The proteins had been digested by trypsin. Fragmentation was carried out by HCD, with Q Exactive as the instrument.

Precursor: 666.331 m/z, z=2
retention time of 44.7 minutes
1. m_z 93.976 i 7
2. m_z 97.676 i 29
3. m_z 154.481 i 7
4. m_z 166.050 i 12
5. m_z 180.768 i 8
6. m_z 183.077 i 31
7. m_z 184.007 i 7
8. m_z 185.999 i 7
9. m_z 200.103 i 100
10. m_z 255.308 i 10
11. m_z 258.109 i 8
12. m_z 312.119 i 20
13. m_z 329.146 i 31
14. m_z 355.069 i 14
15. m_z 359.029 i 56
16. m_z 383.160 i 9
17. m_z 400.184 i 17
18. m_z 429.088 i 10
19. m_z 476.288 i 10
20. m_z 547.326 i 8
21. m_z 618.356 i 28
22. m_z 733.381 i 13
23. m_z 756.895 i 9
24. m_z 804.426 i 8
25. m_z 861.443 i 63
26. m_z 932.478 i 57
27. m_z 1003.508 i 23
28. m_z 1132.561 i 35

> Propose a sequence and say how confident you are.
1. AQEAAGADAATISR - 0.99

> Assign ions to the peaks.
476.288: y(4) | 547.326: y(5) | 618.356: y(6) | 733.381: y(7) | 804.426: y(8) | 861.443: y(9) | 932.478: y(10) | 1003.508: y(11) | 1132.561: y(12) | 200.103: b(2) | 329.146: b(3) | 400.184: b(4) | 183.077: b(2)-NH3 | 312.119: b(3)-NH3 | 383.160: b(4)-NH3 | 258.109: int(QE)

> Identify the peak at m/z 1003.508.
m/z 1003.508 is labelled y(11), which refers to the last 11 residues (AAGADAATISR), charge 1+.